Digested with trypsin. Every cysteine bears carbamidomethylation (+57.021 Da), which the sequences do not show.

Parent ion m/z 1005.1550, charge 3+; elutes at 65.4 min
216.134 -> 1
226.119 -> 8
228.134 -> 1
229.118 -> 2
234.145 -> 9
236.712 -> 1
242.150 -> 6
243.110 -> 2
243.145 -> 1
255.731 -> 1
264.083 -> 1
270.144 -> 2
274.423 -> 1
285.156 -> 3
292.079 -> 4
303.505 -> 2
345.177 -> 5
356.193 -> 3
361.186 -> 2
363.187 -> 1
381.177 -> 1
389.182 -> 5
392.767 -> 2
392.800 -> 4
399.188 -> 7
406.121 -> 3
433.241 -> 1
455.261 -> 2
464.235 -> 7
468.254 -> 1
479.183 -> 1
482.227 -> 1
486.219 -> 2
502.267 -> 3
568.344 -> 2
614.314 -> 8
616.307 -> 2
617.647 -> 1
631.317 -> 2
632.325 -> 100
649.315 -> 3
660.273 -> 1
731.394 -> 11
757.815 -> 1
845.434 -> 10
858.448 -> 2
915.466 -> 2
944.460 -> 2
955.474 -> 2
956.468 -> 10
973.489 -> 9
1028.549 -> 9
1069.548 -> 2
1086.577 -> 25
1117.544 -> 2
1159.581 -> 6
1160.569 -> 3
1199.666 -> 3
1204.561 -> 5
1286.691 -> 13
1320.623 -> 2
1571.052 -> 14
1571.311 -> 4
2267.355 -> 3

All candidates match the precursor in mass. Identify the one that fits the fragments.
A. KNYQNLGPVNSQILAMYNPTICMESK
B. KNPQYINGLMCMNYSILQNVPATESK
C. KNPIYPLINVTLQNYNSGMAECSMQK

B
b and y ions matched: 4 for A, 17 for B and 1 for C.

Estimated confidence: near certain
Fragment ions:
216.134  y2-H2O
226.119  b2-NH3
228.134  int. IN
234.145  y2
242.150  int. LQ
243.110  int. QN
243.145  b2
264.083  int. MC-CO
270.144  int. PAT
285.156  int. ING
292.079  int. MC
345.177  y3-H2O
356.193  int. LQN
363.187  y3
389.182  int. PQY
399.188  int. PATE
406.121  int. CMN
455.261  int. LQNV
464.235  y4
468.254  b4
486.219  int. PATES
502.267  int. PQYI
614.314  y6-H2O
616.307  int. PQYIN
631.317  b5
632.325  y6
731.394  y7
845.434  y8
858.448  b7
915.466  b8
955.474  y9-H2O
956.468  y9-NH3
973.489  y9
1028.549  b9
1069.548  y10-NH3
1086.577  y10
1159.581  b10
1199.666  y11
1286.691  y12